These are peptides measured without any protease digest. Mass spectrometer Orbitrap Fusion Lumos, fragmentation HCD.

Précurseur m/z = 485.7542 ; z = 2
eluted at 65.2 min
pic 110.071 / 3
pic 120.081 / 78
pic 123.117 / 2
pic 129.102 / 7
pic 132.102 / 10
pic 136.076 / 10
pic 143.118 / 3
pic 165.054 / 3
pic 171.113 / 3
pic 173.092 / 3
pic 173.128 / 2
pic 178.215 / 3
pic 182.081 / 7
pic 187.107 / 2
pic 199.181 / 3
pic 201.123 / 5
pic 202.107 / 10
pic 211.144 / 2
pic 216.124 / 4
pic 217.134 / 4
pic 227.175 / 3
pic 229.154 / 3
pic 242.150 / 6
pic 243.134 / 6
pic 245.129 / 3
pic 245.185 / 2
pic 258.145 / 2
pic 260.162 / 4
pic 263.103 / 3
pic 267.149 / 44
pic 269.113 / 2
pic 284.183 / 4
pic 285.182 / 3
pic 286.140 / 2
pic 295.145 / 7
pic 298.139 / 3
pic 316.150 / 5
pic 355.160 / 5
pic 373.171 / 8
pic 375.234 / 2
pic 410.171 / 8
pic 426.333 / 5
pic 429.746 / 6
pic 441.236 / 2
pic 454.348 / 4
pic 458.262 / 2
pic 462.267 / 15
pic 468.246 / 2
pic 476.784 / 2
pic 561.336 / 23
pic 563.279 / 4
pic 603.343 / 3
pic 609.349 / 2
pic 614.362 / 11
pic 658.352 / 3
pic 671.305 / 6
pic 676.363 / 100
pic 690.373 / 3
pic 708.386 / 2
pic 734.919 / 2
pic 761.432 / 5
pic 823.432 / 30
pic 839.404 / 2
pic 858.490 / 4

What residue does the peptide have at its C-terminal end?
That is leucine or isoleucine (L/I).

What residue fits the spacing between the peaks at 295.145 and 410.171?
Measured gap 115.026 versus residue mass 115.027: a match to aspartate (D).

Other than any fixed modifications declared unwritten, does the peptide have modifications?
Modifications to report: none.

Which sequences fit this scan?
#1 FFDVSRSI (firm, 99%)

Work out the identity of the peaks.
676.363 (y6), 120.081 (imm F), 267.149 (a2), 823.432 (y7), 561.336 (y5), 462.267 (y4), 132.102 (y1), 410.171 (b3), 295.145 (b2), 201.123 (y2-H2O), 263.103 (int FD), 658.352 (y6-H2O), 839.404 (b7), 375.234 (y3), 187.107 (int VS)